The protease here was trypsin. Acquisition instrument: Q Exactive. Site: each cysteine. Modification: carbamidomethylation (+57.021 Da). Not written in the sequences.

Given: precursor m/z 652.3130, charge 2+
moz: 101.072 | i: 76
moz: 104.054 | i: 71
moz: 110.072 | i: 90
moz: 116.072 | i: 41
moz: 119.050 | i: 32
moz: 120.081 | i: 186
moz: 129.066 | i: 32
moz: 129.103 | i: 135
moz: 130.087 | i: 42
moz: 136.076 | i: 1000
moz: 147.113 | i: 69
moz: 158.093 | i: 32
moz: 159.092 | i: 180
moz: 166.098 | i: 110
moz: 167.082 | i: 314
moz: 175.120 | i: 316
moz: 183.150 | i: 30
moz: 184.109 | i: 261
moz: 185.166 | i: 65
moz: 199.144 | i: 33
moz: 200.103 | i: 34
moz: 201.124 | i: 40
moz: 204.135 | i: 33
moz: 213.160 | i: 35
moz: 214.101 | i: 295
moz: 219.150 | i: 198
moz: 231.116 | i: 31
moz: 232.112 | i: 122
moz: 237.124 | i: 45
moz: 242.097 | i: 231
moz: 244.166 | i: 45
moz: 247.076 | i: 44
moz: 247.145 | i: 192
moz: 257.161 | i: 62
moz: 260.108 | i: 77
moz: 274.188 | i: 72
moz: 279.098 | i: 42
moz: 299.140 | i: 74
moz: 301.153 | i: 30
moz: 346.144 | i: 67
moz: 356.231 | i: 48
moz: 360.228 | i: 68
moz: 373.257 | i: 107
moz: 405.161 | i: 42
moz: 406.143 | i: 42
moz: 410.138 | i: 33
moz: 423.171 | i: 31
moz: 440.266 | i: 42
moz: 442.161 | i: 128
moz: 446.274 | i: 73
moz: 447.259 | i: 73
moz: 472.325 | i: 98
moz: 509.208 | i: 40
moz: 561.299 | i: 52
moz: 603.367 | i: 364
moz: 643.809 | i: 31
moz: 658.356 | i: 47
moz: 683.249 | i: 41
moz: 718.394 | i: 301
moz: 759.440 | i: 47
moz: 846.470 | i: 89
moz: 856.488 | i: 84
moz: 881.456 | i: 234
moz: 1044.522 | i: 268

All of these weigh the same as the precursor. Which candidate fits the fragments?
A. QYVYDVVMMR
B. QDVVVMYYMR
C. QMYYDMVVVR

Candidate C.

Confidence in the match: secure, 99%
Ions assigned: 101.072 is a1, 104.054 is Imm-M, 136.076 is Imm-Y, 158.093 is y1-17, 175.120 is y1, 199.144 is internal VV, 231.116 is internal MV, 232.112 is a2, 242.097 is b2-18, 247.076 is internal DM, 257.161 is y2-17, 260.108 is b2, 274.188 is y2, 279.098 is internal YD, 346.144 is internal DMV, 356.231 is y3-17, 373.257 is y3, 405.161 is b3-18, 406.143 is b3-17, 410.138 is internal YDM, 423.171 is b3, 442.161 is internal YYD, 472.325 is y4, 509.208 is internal YDMV, 603.367 is y5, 683.249 is b5-18, 718.394 is y6, 881.456 is y7, 1044.522 is y8